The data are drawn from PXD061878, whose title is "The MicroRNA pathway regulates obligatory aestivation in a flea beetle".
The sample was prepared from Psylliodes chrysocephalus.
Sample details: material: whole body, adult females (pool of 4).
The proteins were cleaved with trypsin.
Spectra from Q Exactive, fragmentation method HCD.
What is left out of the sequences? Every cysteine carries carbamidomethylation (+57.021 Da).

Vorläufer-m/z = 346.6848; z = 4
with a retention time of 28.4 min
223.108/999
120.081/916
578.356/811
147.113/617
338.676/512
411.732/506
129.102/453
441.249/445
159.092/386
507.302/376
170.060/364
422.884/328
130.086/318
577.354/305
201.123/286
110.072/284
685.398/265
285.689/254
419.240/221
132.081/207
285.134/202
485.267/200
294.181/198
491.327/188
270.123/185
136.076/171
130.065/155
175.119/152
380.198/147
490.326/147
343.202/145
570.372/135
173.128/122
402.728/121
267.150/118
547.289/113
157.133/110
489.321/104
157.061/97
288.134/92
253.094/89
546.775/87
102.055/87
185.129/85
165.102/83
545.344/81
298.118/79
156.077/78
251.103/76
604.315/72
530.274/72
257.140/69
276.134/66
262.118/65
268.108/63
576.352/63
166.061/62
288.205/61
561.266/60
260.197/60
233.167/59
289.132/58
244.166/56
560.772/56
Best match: VEWFHN(deam)GRPLK
How sure: confident, 99%
Competing matches: -
Formula: C65H94N18O16
Calculated mass: 1382.7095 Da
Precursor error: +0.4 ppm
Source protein: Titin (PSYICH_LOCUS13344, A0A9P0D1M7)
Position in protein: 1571-1581
Species: Psylliodes chrysocephalus
Neutral mass: 1382.710 Da
Order not fixed by the main ion series: V1-W3, G7-P9
Explained peaks:
m/z 102.055: immonium E
m/z 110.072: immonium H
m/z 120.081: immonium F
m/z 129.102: y1-H2O
m/z 130.086: y1-NH3
m/z 147.113: y1
m/z 159.092: immonium W
m/z 201.123: a2
m/z 260.197: y2
m/z 285.689: y5 2+
m/z 343.202: y6 2+
m/z 411.732: y7 2+
m/z 485.267: y8 2+
m/z 570.372: y5
m/z 685.398: y6